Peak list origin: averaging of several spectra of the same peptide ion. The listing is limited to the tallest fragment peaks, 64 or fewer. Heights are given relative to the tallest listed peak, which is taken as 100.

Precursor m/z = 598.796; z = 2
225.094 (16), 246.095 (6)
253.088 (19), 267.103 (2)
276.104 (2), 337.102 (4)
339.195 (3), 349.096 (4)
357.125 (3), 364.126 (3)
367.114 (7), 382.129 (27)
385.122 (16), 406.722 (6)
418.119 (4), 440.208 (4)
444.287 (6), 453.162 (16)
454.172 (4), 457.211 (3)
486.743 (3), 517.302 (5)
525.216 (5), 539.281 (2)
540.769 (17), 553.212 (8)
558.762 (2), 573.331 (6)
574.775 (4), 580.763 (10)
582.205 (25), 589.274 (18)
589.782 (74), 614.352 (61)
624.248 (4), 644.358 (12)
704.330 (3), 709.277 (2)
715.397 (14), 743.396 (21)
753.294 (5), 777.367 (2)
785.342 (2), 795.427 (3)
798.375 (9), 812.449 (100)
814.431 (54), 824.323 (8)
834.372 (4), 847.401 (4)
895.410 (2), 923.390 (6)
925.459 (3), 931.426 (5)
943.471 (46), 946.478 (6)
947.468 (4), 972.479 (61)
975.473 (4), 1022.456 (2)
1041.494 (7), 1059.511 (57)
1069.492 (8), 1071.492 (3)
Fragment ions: 812.449 y8, 589.782 parent-H2O++, 972.479 y9, 1059.511 y10, 225.094 b2, 385.122 b3, 715.397 y7, 644.358 y6, 824.323 b8, 553.212 b5, 367.114 b3-H2O, 1041.494 y10-H2O, 923.390 b9, 444.287 y4, 573.331 y5, 525.216 a5, 753.294 b7, 624.248 b6, 440.208 internal PAAEA, 486.743 y9++, 357.125 a3, 795.427 y8-NH3, 1022.456 b10, 539.281 internal PAAEAV
Potential peptides:
#1 HSC[+57.0215]PAAEAVVR | 99%
Mods: carbamidomethylation on C3
Chemical formula: C49H81N17O16S
Calculated monoisotopic mass: 1195.5768 Da
Intensity explained: 50%
Bond coverage: 10 of 10
Order taken from the database: none

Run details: Material from Zea mays was analysed. Acquired with CID fragmentation.